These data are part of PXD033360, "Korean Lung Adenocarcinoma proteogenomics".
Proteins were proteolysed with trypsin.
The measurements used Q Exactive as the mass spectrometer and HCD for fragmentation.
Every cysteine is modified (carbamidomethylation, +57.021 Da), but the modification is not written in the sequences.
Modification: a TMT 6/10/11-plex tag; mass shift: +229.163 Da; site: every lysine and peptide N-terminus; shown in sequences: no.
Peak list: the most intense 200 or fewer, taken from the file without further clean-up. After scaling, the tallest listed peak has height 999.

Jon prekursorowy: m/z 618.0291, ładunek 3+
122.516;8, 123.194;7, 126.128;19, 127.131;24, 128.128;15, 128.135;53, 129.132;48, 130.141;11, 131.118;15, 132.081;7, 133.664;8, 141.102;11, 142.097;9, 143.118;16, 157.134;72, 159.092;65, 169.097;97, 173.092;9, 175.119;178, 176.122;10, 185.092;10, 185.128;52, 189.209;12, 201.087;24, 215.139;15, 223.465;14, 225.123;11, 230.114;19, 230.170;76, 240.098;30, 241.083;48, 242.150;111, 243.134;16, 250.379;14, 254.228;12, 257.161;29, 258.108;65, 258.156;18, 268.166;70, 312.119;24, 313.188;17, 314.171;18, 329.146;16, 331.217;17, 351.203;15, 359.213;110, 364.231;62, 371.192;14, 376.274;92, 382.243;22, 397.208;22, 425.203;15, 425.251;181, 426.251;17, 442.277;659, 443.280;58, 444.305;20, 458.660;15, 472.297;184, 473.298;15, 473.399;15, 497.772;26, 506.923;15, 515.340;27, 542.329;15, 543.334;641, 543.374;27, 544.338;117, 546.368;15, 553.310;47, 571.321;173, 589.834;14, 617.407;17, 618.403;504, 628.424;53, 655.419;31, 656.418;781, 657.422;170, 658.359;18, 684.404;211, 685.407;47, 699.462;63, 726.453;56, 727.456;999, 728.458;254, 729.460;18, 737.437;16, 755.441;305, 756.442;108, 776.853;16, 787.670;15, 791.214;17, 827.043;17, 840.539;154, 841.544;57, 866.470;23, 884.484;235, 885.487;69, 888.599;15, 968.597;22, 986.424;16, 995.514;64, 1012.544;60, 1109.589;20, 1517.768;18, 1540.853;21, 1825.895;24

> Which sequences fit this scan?
ELALALQEALEPAVR - confident

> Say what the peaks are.
175.119 (y1), 442.277 (y4), 571.321 (y5), 684.404 (y6), 755.441 (y7), 884.484 (y8), 1012.544 (y9), 359.213 (b1), 472.297 (b2), 543.334 (b3), 656.418 (b4), 727.456 (b5), 840.539 (b6), 968.597 (b7), 257.161 (y2-NH3), 425.251 (y4-NH3), 553.310 (y5-H2O), 737.437 (y7-H2O), 866.470 (y8-H2O), 995.514 (y9-NH3), 497.772 (y9-H2O²⁺), 589.834 (y11-H2O²⁺), 331.217 (a1), 444.305 (a2), 515.340 (a3), 628.424 (a4), 699.462 (a5), 141.102 (internal PA-CO), 157.134 (internal LA-CO), 169.097 (internal PA), 173.092 (internal EA-CO), 185.128 (internal LA), 201.087 (internal EA), 215.139 (internal LE-CO), 225.123 (internal LE-H2O), 230.114 (internal QE-CO), 240.098 (internal QE-H2O), 242.150 (internal LQ), 243.134 (internal LE), 258.108 (internal QE), 268.166 (internal PAV), 313.188 (internal ALQ), 314.171 (internal EAL), 329.146 (internal QEA), 371.192 (internal LQE), 397.208 (internal EPAV), 230.170 (intact tag), 126.128 (tag reporter), 127.131 (tag reporter), 128.128 (tag reporter), 128.135 (tag reporter), 129.132 (tag reporter), 130.141 (tag reporter), 176.122 (y1+i), 426.251 (y4-NH3+i), 443.280 (y4+i), 473.298 (b2+i), 544.338 (b3+i), 657.422 (b4+i), 685.407 (y6+i), 728.458 (b5+i), 729.460 (b5+2i), 756.442 (y7+i), 841.544 (b6+i), 885.487 (y8+i)

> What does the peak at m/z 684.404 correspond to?
It is y6 at m/z 684.404: the last 6 residues (LEPAVR), charge 1+.

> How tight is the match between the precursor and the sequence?
The theoretical value, m/z 618.0296, yields a relative error of -0.7 ppm.